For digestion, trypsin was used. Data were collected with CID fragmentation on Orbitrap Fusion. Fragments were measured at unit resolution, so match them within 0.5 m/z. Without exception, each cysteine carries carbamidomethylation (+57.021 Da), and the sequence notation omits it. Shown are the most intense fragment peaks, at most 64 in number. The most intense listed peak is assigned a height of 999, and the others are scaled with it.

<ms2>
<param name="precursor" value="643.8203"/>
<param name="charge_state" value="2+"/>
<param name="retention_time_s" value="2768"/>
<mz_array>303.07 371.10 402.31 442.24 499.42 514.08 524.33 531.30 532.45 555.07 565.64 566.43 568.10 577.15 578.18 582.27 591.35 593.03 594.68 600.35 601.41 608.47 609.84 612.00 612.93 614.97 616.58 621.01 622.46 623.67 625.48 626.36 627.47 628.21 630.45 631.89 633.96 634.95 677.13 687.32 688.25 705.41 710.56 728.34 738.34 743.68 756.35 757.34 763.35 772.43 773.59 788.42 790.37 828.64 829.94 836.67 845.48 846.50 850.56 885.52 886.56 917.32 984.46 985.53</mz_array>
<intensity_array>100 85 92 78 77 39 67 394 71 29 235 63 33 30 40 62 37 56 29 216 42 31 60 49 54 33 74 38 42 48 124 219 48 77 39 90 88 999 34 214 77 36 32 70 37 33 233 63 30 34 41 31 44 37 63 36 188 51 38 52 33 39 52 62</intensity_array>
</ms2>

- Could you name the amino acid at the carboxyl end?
  Arginine [R].

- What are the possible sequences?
  [Gln->pyro-Glu]-QQMAGTGVEVQR [0.99]

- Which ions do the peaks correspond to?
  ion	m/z
y(2)	303.07
b(3)	371.10
y(3)	402.31
b(4)	442.24
y(4)	531.30
y(4) M+1	532.45
b(6)-H2O	582.27
b(6)	600.35
b(6) M+1	601.41
y(5)	630.45
prec-H2O++	634.95
y(6)	687.32
y(6) M+1	688.25
b(8)-H2O	738.34
b(8)	756.35
b(8) M+1	757.34
y(7)	788.42
y(8)	845.48
y(8) M+1	846.50
b(9)	885.52
b(9) M+1	886.56
b(10)	984.46

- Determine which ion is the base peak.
  The peak at m/z 634.95 is assigned to prec-H2O++, which represents the whole peptide after loss of water.

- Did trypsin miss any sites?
  Count: 0.